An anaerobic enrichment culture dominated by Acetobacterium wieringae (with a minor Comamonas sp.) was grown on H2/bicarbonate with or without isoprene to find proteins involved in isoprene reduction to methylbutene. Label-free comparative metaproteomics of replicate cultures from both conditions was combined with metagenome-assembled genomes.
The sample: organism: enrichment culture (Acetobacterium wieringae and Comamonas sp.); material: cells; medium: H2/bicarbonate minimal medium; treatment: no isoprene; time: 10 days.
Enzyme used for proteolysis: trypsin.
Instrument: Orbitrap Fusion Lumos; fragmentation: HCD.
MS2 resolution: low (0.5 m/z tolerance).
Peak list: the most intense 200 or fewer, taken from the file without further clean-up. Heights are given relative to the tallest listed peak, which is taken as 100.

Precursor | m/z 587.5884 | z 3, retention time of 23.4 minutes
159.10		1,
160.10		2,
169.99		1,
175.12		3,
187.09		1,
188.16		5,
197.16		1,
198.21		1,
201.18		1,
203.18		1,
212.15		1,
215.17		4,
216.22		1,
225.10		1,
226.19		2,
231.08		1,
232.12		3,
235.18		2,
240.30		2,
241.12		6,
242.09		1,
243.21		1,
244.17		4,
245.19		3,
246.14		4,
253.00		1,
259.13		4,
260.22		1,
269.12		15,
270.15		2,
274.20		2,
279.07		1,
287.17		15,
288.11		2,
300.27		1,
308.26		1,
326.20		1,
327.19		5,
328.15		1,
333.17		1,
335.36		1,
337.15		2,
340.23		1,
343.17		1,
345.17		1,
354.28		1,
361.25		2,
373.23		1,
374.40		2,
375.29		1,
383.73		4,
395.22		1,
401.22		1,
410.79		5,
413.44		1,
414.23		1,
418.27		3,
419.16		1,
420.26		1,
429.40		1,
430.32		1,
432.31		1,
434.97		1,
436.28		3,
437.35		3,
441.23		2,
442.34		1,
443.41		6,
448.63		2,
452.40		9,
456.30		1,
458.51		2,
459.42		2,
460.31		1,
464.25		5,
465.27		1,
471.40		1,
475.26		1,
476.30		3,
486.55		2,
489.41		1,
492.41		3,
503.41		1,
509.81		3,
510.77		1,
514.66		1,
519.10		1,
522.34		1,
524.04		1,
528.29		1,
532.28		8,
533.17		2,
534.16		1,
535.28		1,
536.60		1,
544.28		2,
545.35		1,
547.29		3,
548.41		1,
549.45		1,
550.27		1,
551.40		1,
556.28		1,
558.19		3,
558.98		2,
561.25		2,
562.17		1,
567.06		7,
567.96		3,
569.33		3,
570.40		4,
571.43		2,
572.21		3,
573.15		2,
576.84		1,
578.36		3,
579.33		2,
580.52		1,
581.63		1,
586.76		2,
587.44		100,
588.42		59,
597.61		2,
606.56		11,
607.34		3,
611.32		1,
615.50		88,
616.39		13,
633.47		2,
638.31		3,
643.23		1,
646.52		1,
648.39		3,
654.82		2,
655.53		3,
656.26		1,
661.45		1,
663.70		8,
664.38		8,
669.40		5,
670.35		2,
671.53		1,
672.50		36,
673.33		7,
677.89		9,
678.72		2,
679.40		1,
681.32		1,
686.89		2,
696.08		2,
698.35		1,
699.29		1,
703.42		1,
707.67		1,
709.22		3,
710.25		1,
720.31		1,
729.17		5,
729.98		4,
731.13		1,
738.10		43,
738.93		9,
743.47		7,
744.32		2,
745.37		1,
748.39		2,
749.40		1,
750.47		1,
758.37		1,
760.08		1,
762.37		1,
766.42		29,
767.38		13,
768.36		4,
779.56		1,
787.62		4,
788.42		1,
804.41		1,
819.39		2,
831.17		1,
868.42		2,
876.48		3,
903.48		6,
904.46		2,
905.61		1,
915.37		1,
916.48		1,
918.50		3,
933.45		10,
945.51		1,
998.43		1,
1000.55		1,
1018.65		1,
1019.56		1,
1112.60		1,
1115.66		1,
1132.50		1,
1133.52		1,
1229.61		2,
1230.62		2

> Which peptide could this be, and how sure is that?
1. [Carbamyl]-GSVMNPNDHPHGGGEGR (85%)

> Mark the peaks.
615.50 y12++ or b11++; 738.10 y14++; 672.50 y13++ or b13++; 766.42 y8+; 287.17 b3+; 269.12 b3-H2O+; 767.38 y8+ isotope; 606.56 y12-H2O++ or b11-H2O++; 452.40 y9++; 532.28 y6+ or b5+; 743.47 b7+; 903.48 y9+; 188.16 b2+; 669.40 y7+; 383.73 y8++; 215.17 y2-NH3+; 509.81 y10++; 232.12 y2+; 175.12 y1+; 744.32 b7+ isotope; 361.25 y3+; 904.46 y9+ isotope; 160.10 a2+; 670.35 y7+ isotope

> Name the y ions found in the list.
y1, y2, y3, y7, y8, y9, y10 and y14.

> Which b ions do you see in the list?
b2, b3 and b7.

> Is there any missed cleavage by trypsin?
It has none.

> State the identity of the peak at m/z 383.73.
The peak at m/z 383.73 is the ion y8++, which here means the last 8 residues (PHGGGEGR), charge 2+.